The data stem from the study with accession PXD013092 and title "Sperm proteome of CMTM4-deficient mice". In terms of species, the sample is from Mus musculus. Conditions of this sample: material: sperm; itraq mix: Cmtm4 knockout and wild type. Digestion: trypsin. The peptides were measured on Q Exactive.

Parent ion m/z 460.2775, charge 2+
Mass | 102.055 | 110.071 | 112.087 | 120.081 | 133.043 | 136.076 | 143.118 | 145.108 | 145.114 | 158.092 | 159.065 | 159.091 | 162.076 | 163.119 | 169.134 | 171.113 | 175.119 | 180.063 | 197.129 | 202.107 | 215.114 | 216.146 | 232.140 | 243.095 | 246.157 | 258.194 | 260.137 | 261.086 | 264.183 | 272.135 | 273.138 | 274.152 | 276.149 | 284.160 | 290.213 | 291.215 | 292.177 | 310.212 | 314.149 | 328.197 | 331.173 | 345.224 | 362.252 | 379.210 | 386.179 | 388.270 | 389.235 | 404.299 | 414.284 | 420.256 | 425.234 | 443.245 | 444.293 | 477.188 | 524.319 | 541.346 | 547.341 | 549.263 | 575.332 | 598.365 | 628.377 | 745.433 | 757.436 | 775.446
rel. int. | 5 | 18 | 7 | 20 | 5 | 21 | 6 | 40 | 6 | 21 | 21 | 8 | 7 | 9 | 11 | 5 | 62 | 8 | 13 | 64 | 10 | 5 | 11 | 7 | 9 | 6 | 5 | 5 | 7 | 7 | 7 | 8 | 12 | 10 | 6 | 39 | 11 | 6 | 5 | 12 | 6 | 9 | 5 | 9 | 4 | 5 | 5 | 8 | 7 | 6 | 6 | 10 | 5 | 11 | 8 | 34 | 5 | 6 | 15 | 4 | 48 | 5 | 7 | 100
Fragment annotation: y(1) = 175.119, y(2) = 232.140, y(3) = 345.224, y(4) = 444.293, y(5) = 541.346, y(6) = 628.377, b(1) = 292.177, b(2) = 379.210, b(4) = 575.332, b(6) = 745.433, y(1)-NH3 = 158.092, y(2)-NH3 = 215.114, y(3)-NH3 = 328.197, y(5)-NH3 = 524.319, a(1) = 264.183, internal SPV = 284.160, internal PVL = 310.212, immonium R-NH3 = 112.087, immonium F = 120.081, tag ion = 145.108
Likeliest peptide: (+144.10)-FSPVLGR (prob. 0.99)
Mods: an iTRAQ 4-plex tag on the N-terminus; Formula: C40[13C]3H70N11[15N]O10; Precursor error: -0.5 ppm; Share of listed intensity explained: 40%; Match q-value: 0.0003; Source protein: Aladin (Aaas, P58742); Taxon: Mus musculus